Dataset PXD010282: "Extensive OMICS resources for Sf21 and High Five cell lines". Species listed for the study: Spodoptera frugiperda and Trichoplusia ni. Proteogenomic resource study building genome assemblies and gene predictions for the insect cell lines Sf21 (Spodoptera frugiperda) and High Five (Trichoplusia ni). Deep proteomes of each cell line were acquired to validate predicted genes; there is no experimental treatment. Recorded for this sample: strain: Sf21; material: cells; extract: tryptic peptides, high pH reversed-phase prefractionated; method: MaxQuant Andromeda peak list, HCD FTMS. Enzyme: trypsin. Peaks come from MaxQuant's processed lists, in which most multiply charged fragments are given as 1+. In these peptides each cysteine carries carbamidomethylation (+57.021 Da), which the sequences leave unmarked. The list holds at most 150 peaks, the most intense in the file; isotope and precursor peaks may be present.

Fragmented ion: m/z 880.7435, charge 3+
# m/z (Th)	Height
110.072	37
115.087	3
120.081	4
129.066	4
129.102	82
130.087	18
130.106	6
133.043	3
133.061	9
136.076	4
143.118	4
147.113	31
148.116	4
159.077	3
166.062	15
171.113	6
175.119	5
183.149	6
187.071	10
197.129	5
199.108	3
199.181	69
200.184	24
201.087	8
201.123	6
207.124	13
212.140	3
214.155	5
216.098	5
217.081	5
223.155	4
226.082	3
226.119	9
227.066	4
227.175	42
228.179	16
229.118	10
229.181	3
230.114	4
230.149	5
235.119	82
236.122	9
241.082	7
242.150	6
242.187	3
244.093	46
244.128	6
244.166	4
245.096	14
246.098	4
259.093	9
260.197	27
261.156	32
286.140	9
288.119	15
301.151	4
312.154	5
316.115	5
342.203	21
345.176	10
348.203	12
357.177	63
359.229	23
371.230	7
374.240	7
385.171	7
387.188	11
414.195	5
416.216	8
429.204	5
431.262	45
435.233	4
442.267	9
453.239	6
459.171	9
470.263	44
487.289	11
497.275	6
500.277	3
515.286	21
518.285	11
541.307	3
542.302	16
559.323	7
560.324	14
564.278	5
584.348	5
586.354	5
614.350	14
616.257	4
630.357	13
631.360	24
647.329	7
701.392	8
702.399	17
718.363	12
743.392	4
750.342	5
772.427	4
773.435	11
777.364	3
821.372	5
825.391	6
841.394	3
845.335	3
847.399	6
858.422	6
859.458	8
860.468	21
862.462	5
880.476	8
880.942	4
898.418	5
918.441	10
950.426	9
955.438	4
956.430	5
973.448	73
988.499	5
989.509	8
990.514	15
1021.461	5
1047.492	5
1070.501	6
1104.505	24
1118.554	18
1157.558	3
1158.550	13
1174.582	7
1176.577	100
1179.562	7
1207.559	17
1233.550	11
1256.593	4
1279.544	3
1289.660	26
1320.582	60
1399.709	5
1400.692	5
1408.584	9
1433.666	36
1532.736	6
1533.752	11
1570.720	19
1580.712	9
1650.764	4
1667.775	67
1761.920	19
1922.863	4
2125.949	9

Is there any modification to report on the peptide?
No, there is none to report.

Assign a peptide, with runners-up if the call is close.
1) KTDAVVEDDPHLSEGEAEAEEELK, 0.99

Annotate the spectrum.
y1 (147.113) | y2 (260.197) | y4 (518.285) | y5 (647.329) | y6 (718.363) | y7 (847.399) | y8 (918.441) | y9 (1047.492) | y10 (1104.505) | y11 (1233.550) | y12 (1320.582) | y13 (1433.666) | y14 (1570.720) | y15 (1667.775) | y19 (2125.949) | b2 (230.149) | b3 (345.176) | b4 (416.216) | b5 (515.286) | b6 (614.350) | b7 (743.392) | b8 (858.422) | b9 (973.448) | b10 (1070.501) | b11 (1207.559) | b18 (1922.863) | y1-H2O (129.102) | y1-NH3 (130.087) | y2-H2O (242.187) | y3-H2O (371.230) | y4-H2O (500.277) | y15-NH3 (1650.764) | y15-H2O²⁺ (825.391) | b2-H2O (212.140) | b5-H2O (497.275) | b8-NH3 (841.394) | b9-H2O (955.438) | b9-NH3 (956.430) | a5 (487.289) | a6 (586.354) | a11 (1179.562) | internal DAV (286.140) | internal TDA (288.119) | internal EGE (316.115) | internal PHL (348.203) | internal TDAV (387.188) | internal PHLS (435.233) | internal VEDD (459.171) | internal PHLSE (564.278) | imm H (110.072) | y1-H2O 13C (130.106) | y1 13C (148.116)

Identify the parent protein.
SFRICE_004577 (SFRICE_004577, A0A2H1WSR5, Spodoptera frugiperda), residues 555 to 578.